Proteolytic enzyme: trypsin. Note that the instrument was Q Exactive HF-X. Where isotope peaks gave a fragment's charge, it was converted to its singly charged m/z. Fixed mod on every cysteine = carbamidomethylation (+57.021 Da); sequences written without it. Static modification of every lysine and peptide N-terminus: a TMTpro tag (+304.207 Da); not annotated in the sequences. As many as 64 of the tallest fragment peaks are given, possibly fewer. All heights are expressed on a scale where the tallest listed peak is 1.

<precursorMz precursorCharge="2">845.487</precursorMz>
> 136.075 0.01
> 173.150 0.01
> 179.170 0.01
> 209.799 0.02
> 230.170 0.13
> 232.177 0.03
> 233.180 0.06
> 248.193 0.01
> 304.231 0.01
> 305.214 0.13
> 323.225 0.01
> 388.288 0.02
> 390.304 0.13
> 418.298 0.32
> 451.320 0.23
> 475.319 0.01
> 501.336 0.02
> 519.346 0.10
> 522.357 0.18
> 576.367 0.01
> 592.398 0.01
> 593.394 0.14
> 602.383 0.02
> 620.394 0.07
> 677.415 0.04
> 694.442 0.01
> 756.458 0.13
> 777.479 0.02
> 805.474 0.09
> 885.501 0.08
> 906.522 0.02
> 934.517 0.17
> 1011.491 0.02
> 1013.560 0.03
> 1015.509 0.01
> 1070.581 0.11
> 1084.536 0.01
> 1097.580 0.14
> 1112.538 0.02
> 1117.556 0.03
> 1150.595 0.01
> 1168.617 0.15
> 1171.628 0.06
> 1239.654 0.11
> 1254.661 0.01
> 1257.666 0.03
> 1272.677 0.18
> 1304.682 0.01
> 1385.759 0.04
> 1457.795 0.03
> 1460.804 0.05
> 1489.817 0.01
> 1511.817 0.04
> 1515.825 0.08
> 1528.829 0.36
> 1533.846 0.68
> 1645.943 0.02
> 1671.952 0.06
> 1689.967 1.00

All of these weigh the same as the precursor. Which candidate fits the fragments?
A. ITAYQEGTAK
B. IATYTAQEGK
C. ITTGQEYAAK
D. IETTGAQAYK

The peptide is ITTGQEYAAK (C).

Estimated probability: 0.99
What each peak is: 451.320 y1, 522.357 y2, 593.394 y3, 756.458 y4, 885.501 y5, 1013.560 y6, 1070.581 y7, 1171.628 y8, 1272.677 y9, 418.298 b1, 519.346 b2, 620.394 b3, 677.415 b4, 805.474 b5, 934.517 b6, 1097.580 b7, 1168.617 b8, 1239.654 b9, 576.367 y3-NH3, 1254.661 y9-H2O, 501.336 b2-H2O, 602.383 b3-H2O, 390.304 a1, 592.398 a3, 777.479 a5, 906.522 a6, 1689.967 precursor, 136.075 Y immonium, 305.214 whole tag